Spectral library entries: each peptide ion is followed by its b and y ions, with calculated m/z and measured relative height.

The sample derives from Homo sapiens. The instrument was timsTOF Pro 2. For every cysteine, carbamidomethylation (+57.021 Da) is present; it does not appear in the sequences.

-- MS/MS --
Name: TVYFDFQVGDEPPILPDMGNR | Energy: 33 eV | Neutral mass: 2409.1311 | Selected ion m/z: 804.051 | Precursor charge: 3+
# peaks
345.155 93.2 (y6++)
511.255 26.7 (b4)
555.292 100.0 (y10++)
626.282 44.5 (b5)
689.304 39.7 (y6)
802.388 39.0 (y7)
915.472 12.3 (y8)
1000.477 54.1 (b8)
1012.524 61.6 (y9)
1109.577 20.5 (y10)

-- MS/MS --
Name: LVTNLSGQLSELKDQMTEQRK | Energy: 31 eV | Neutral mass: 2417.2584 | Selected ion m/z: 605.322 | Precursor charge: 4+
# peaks
213.160 15.1 (b2)
303.214 25.2 (y2)
314.207 18.5 (b3)
331.185 24.6 (y5++)
396.705 60.3 (y6++)
428.250 17.8 (b4)
431.272 29.6 (y3)
518.248 27.3 (y8++)
541.334 18.5 (b5)
560.315 100.0 (y4)
582.296 32.3 (y9++)
638.838 54.2 (y10++)
661.363 50.1 (y5)
685.388 18.9 (b7)
703.359 28.6 (y11++)
746.875 70.7 (y12++)
792.403 48.5 (y6)
803.417 49.2 (y13++)
813.446 17.2 (b8)
867.446 59.9 (y14++)
895.957 87.2 (y15++)
920.462 22.2 (y7)
926.531 24.6 (b9)
939.473 70.0 (y16++)
996.015 53.2 (y17++)
1035.489 81.5 (y8)
1053.036 16.8 (y18++)
1058.533 18.5 (b19++)
1103.560 3.7 (y19++)
1163.584 33.3 (y9)
1276.668 18.9 (y10)
1405.710 20.5 (y11)
1492.742 14.5 (y12)
1605.827 13.5 (y13)

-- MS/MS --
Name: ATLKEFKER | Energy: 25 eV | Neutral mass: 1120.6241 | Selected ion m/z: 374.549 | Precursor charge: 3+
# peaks
304.162 66.7 (y2)
418.735 25.7 (y6++)
432.257 4.7 (y3)
475.277 14.4 (y7++)
525.801 21.8 (y8++)
543.314 20.7 (b5)
579.325 84.8 (y4)
690.382 12.6 (b6)
708.367 100.0 (y5)
836.462 46.7 (y6)